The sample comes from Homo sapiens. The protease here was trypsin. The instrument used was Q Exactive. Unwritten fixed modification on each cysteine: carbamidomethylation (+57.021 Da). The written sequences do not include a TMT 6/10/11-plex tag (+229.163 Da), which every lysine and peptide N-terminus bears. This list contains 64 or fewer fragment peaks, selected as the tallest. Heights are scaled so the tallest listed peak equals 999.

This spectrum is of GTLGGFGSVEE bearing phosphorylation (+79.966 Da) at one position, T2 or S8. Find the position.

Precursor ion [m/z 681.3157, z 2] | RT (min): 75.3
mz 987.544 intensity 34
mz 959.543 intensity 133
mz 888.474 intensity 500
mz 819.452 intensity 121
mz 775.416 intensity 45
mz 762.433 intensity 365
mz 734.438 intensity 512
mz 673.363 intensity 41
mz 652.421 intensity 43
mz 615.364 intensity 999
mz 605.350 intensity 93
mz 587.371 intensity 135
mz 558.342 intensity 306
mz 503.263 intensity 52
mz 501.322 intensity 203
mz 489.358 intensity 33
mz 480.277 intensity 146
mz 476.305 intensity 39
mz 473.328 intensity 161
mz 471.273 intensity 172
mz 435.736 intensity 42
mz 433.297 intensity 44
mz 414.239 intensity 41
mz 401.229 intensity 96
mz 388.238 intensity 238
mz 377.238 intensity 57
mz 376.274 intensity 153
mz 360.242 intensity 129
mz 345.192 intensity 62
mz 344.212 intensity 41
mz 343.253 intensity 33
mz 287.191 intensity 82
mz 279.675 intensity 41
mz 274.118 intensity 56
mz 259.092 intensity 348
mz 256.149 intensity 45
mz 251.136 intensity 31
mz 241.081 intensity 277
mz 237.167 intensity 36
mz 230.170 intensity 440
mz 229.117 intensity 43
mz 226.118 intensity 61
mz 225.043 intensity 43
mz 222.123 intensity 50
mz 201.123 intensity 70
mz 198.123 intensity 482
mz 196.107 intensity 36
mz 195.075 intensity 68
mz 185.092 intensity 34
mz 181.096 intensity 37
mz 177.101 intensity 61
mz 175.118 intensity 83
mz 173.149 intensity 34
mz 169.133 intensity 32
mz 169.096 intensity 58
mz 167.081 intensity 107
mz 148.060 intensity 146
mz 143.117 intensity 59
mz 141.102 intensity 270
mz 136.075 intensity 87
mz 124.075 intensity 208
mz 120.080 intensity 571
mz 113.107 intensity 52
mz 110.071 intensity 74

Supporting ion data: b4 at 558.342, b5 at 615.364 and b6 at 762.433. Fit: S8, not T2. S8 is the modified position, so the peptide reads GTLGGFGS(+79.97)VEE.

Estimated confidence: high
Ions assigned:
* 148.060 = y1
* 287.191 = b1
* 388.238 = b2
* 501.322 = b3
* 558.342 = b4
* 615.364 = b5
* 762.433 = b6
* 819.452 = b7
* 259.092 = y2-H2O
* 888.474 = b8-H3PO4
* 987.544 = b9-H3PO4
* 360.242 = a2
* 473.328 = a3
* 587.371 = a5
* 734.438 = a6
* 201.123 = internal VE-CO
* 229.117 = internal VE
* 120.080 = F immonium
* 230.170 = tag ion